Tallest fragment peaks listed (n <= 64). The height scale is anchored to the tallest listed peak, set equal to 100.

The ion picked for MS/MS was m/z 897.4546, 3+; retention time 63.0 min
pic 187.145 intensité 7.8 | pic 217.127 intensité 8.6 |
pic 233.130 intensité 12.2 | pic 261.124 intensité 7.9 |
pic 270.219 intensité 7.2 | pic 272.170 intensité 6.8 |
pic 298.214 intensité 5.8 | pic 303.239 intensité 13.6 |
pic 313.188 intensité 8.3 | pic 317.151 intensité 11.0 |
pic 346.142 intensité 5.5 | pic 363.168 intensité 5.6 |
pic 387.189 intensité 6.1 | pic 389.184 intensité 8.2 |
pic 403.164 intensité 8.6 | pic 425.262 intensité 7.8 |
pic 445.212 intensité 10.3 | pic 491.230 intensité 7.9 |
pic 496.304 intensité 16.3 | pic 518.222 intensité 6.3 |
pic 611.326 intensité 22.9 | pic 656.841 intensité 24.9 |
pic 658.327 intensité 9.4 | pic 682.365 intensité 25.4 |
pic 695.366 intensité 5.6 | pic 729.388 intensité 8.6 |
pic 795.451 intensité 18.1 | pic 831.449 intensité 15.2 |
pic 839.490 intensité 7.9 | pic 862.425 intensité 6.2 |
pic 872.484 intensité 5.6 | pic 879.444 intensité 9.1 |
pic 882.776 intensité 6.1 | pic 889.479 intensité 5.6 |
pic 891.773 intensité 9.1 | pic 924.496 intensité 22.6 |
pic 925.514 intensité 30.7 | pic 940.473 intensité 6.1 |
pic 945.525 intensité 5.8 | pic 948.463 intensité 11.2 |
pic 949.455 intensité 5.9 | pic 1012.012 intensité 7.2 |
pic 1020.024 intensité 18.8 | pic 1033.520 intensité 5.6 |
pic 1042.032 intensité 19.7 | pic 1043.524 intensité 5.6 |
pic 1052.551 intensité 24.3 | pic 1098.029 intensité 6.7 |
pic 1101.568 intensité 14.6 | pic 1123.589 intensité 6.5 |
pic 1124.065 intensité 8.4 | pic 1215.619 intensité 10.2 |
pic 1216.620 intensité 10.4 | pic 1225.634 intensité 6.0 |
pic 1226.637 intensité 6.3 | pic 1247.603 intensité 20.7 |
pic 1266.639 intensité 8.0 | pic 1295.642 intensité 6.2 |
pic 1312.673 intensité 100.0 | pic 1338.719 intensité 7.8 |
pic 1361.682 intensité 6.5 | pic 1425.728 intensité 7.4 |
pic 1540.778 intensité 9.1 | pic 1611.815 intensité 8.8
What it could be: {"QAYGAK(+56.03)GFSLADIPYQEIAGEHLR": "90%"}
Calculated monoisotopic mass: 2689.3500 Da | Precursor mass error: -3.0 ppm | Share of listed intensity explained: 59% | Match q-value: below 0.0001 | Source protein: Glypican-6 (GPC6, Q9Y625) | Protein positions: 35-58 | Observed mass: 2689.342 Da | Residues the ladder does not order: Q1-Y3, G4-A5, K6-F8, S9-L10, D12-I13, G20-E21, H22-R24
Assigned peaks:
* 425.262 = y(3)
* 611.326 = y(5)
* 682.365 = y(6)
* 795.451 = y(7)
* 924.496 = y(8)
* 1052.551 = y(9)
* 1215.619 = y(10)
* 1312.673 = y(11)
* 656.841 = y(11)^2
* 1540.778 = y(13)
* 1611.815 = y(14)
* 363.168 = b(3)
* 491.230 = b(5)
* 879.444 = b(8)
* 948.463 = b(17)^2
* 1295.642 = y(11)-NH3
* 346.142 = b(3)-NH3
* 403.164 = b(4)-NH3
* 658.327 = b(6)-NH3
* 862.425 = b(8)-NH3
* 949.455 = b(9)-NH3
* 1247.603 = b(12)-H2O
* 1361.682 = b(13)-NH3
* 729.388 = b(14)-H2O^2
* 891.773 = parent-NH3^3
* 233.130 = internal PY-CO
* 261.124 = internal PY
* 313.188 = internal GAK(+56.03)
* 387.189 = internal SLAD
* 389.184 = internal PYQ
* 1216.620 = y(10)+i

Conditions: The sample comes from Homo sapiens. Sample details: strain: U2OS; material: cells (histone gel bands from total extract). Protease used: trypsin. Fragmentation by HCD; spectra measured on Q Exactive HF.